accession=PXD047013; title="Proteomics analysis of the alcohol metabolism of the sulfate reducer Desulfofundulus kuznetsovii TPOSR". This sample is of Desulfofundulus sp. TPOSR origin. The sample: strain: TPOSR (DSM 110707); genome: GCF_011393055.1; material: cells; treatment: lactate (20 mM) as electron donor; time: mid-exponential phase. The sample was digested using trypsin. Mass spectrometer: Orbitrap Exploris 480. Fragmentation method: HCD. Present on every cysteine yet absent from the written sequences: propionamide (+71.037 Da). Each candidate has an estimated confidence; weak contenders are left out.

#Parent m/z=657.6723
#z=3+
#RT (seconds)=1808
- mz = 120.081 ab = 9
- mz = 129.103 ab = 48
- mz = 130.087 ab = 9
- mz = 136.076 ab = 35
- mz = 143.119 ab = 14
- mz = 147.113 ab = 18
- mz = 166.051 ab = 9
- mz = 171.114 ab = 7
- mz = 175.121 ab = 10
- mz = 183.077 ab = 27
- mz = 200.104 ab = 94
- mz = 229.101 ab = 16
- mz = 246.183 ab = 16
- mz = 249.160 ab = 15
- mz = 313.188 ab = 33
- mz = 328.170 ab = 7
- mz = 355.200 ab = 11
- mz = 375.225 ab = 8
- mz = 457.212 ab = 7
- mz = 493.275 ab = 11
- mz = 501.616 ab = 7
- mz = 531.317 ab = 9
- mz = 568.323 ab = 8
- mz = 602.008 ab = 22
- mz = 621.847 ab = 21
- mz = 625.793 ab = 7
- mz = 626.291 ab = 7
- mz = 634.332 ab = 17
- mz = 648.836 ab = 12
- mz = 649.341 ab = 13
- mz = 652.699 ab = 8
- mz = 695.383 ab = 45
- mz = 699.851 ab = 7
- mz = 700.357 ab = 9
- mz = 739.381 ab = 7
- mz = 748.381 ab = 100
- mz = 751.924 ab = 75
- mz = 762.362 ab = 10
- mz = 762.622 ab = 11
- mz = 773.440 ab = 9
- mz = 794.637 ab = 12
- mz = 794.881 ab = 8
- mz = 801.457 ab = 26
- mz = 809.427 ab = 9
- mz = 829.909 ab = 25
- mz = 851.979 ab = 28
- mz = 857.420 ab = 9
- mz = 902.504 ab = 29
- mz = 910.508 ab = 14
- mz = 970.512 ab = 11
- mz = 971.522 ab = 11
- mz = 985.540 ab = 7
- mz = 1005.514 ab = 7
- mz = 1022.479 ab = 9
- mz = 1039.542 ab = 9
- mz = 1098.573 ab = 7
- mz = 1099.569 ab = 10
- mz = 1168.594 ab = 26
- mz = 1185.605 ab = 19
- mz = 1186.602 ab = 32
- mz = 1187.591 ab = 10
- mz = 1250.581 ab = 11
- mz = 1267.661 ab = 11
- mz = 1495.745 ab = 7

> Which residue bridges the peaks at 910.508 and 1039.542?
Delta = 129.034; match: glutamate (E) (residue mass 129.043).

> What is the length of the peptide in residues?
Its length is 17 residues.

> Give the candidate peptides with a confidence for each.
{"AQLYPMVEEHELGVEVK": "high"}

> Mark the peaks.
129.103 [y1-H2O] | 130.087 [y1-NH3] | 136.076 [immonium Y] | 143.119 [internal-LG-CO] | 147.113 [y1] | 171.114 [internal-LG] | 183.077 [b2-NH3] | 200.104 [b2] | 229.101 [internal-PM] | 246.183 [y2] | 313.188 [b3] | 328.170 [internal-PMV] | 375.225 [y3] | 457.212 [internal-PMVE] | 531.317 [y5] | 634.332 [y11++] | 699.851 [y12++] | 700.357 [y12++ M+1] | 739.381 [y13-H2O++] | 748.381 [y13++] | 773.440 [y7] | 829.909 [y14++] | 910.508 [y8] | 1039.542 [y9] | 1168.594 [y10] | 1267.661 [y11] | 1495.745 [y13]

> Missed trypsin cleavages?
No missed cleavages.